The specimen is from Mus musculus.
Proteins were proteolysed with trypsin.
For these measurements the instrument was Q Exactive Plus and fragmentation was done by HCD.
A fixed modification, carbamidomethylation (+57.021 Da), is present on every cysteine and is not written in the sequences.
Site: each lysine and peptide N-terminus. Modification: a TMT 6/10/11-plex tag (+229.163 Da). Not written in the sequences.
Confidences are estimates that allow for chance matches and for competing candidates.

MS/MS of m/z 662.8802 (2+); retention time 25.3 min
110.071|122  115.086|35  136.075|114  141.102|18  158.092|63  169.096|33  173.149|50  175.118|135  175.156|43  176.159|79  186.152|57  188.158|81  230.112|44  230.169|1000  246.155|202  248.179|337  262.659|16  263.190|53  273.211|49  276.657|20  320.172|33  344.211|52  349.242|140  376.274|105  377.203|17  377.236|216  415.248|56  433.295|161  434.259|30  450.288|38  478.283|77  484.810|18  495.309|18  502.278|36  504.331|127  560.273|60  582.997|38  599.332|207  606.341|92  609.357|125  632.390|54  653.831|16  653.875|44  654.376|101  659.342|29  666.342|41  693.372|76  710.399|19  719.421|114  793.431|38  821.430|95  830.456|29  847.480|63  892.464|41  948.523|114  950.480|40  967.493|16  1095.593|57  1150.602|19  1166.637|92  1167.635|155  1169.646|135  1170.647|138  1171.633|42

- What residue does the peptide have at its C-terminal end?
  The residue is lysine (K).

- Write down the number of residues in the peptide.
  Length: 8 residues.

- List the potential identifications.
  - FTQSQAGK	secure

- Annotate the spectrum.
  376.274 y1; 433.295 y2; 504.331 y3; 632.390 y4; 719.421 y5; 847.480 y6; 948.523 y7; 377.236 b1; 478.283 b2; 606.341 b3; 693.372 b4; 821.430 b5; 892.464 b6; 830.456 y6-17; 349.242 a1; 450.288 a2; 793.431 a5; 653.875 prec-18(2+); 230.169 tag ion

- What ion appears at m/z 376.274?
  The peak at m/z 376.274 comes from y1, that is, the last residue (K), charge 1+.

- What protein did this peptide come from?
  Structural maintenance of chromosomes protein 2 (Smc2, Q8CG48), residues 1171 to 1178.

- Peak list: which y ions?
  y1, y2, y3, y4, y5, y6 and y7.